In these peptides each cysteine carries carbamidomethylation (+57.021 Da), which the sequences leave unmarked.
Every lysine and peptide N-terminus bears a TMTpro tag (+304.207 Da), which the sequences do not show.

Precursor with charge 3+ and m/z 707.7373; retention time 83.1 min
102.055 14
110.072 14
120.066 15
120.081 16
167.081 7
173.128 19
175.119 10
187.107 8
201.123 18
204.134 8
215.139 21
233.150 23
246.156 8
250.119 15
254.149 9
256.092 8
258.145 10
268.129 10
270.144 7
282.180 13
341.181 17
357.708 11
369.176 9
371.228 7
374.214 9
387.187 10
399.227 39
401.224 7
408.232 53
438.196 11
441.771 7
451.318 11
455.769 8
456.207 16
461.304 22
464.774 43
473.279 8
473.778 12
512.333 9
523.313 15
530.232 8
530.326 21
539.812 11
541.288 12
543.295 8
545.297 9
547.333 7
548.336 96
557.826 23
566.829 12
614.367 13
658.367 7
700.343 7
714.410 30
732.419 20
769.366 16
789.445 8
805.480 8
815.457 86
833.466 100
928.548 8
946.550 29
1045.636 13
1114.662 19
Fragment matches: y1-H2O at 102.055, y1 at 120.066, int(SI-CO) at 173.128, int(VS) at 187.107, int(SI) at 201.123, y2-H2O at 215.139, y2 at 233.150, int(SAV) at 258.145, int(VSIA) at 371.228, int(SIAD) at 387.187, b2 at 461.304, b3-H2O at 530.326, b3 at 548.336, b5-H2O at 714.410, b5 at 732.419, b6-H2O at 815.457, b6 at 833.466, b7-H2O at 928.548, b7 at 946.550
Rank 1: GVSPSTIVSIADSISAVLT - 0.90
Modifications: only the fixed ones
Matched intensity: 49%
Backbone bonds with an ion: 7 of 18
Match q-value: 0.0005
Stretches of unproven order: G1-V2, P4-S5, V8-V17

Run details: organism=Arabidopsis thaliana. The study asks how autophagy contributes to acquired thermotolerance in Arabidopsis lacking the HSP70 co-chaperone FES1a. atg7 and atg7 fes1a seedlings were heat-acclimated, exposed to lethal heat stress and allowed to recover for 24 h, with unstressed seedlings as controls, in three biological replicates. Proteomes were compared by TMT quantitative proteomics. Recorded for this sample: material: seedlings; medium: MS solid medium. For digestion, trypsin was used. Run on Q Exactive HF, fragmented with HCD.